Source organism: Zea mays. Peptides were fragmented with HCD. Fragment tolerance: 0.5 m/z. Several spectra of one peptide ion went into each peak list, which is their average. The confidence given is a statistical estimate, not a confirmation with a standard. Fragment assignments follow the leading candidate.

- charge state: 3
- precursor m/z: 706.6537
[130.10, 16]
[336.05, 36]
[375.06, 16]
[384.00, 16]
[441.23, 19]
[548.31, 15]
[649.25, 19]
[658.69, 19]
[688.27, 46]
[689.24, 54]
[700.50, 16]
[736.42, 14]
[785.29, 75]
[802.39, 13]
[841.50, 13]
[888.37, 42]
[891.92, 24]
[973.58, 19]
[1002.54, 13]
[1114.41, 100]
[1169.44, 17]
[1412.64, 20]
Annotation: y3 +HER (441.23); y14++ (891.92); y15++ +Y (973.58); b3 +GDY (336.05); b6-H2O (689.24); b11-H2O++ (658.69)
First choice: GDYYAHPEHYTPVFHER
Match probability: 60%